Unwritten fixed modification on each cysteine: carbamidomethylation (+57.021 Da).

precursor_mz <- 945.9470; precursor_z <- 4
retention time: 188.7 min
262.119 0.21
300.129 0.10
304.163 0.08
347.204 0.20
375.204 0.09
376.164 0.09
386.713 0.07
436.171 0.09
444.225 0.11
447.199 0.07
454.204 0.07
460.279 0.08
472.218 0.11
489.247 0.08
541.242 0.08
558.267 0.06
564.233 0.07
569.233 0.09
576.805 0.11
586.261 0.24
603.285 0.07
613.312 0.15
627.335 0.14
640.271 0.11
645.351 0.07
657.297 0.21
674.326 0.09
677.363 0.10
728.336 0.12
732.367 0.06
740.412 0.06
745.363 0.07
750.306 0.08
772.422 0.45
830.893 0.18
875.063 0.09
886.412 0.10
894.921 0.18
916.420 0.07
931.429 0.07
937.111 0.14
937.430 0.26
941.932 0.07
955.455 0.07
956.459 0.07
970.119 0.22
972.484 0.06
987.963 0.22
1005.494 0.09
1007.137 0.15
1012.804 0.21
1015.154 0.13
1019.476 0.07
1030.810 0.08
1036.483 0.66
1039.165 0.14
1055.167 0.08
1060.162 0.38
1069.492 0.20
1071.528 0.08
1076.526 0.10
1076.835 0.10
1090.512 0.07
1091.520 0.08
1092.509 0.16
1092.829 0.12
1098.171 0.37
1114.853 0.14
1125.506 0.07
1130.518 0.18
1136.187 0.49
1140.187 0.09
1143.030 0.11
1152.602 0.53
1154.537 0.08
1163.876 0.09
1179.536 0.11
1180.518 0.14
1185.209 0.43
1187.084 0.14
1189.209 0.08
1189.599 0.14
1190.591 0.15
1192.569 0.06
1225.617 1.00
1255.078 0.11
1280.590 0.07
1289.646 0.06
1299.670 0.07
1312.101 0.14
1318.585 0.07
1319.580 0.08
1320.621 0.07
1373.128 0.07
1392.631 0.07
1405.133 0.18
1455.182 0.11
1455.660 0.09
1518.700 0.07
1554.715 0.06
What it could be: no reliable match
Observed mass: 3779.759 Da

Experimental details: Cleaved with trypsin. MS instrument: Q Exactive | fragmentation: HCD.